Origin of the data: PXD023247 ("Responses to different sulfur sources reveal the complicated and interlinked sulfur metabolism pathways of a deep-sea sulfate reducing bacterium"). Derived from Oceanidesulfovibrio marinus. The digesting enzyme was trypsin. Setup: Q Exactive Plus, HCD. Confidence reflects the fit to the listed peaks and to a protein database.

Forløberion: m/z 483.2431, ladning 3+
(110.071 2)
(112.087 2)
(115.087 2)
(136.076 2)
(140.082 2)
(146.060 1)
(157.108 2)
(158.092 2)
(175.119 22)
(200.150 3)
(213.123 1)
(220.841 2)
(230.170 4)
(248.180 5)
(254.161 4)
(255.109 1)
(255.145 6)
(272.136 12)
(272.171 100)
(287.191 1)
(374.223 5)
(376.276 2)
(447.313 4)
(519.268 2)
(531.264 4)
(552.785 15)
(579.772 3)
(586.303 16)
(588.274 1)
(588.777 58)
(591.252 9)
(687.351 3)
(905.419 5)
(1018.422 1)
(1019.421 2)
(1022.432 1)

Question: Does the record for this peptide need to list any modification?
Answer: Yes, the peptide carries a TMT 6/10/11-plex tag on the N-terminus and dioxidation on W6.

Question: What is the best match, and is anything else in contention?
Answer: [+229.1629]-GSPDTW[+31.9898]RDPR
Confidence: very likely, 90%
Not ruled out: none found

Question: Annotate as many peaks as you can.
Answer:
mz,ion
112.087,R-17 immonium
157.108,y1-18
158.092,y1-17
175.119,y1
230.170,tag ion
254.161,y2-18
255.145,y2-17
272.136,internal RD
272.171,y2
287.191,b1
374.223,b2
531.264,b7(2+)
579.772,b8-18(2+)
586.303,b4
588.777,b8(2+)
591.252,internal DTW[+31.9898]R
687.351,b5
905.419,b6